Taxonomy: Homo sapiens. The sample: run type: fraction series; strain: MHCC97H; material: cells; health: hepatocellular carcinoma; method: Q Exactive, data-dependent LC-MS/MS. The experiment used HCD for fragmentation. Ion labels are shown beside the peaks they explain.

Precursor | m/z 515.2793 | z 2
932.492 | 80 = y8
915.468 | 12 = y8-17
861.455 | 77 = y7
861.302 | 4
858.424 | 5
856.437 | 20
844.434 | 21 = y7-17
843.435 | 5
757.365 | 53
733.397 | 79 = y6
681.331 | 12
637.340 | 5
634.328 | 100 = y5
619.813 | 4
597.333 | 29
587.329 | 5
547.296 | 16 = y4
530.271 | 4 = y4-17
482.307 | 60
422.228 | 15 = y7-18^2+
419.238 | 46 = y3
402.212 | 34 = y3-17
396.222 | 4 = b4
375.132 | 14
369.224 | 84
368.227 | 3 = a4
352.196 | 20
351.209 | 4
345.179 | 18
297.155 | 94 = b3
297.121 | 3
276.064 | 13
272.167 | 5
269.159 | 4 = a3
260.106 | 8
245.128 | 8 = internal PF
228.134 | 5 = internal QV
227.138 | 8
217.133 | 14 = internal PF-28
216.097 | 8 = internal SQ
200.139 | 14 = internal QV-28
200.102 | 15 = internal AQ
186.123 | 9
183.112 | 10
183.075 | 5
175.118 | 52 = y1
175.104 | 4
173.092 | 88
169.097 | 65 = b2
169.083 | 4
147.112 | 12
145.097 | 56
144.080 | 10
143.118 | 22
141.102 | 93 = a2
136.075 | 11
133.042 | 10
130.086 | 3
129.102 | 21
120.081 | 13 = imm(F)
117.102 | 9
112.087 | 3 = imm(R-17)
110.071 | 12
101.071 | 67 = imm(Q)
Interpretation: PAQVSQPFR (fairly high)
Mass error: +3.6 ppm | Share of listed intensity explained: 59% | Backbone bonds with an ion: 7 of 8 | Protein match: Protein PRRC2C (PRRC2C, Q9Y520) | Species: Homo sapiens | Precursor neutral mass: 1028.544 Da